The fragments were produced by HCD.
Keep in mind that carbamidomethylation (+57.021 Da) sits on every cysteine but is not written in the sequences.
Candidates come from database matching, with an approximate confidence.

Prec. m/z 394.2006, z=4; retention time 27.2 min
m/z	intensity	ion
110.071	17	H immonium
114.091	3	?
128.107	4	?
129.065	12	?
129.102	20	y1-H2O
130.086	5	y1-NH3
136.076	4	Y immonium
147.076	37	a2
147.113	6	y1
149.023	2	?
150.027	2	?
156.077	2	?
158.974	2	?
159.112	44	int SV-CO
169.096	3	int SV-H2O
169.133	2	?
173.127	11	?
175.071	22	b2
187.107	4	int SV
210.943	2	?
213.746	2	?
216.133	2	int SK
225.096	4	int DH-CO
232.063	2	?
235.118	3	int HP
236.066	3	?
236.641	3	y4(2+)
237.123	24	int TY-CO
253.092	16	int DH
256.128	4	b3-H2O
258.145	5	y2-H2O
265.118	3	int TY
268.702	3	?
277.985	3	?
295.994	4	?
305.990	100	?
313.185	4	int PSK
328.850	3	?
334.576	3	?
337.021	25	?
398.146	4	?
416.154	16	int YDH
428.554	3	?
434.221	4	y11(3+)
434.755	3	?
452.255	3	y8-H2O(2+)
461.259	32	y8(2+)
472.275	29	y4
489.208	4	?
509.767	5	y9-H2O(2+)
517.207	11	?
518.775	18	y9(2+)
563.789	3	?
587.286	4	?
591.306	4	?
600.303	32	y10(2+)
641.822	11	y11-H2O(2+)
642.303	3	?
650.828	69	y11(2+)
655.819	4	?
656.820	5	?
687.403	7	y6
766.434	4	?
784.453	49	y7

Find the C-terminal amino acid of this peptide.
K, lysine.

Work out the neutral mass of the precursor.
1572.773 Da [(m/z − 1.00728) × 4].

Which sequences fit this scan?
SSVTYDHPSKPVEK
Conf.: 0.99
Runners-up: none

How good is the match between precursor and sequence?
Since the calculated m/z is 394.2019, the error works out to -3.2 ppm.

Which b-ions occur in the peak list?
b2.

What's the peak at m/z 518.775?
The signal at m/z 518.775 is annotated y9(2+): the last 9 residues (DHPSKPVEK), charge 2+.

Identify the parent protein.
Beta-galactosidase (GLB1, P16278), residues 646 to 659.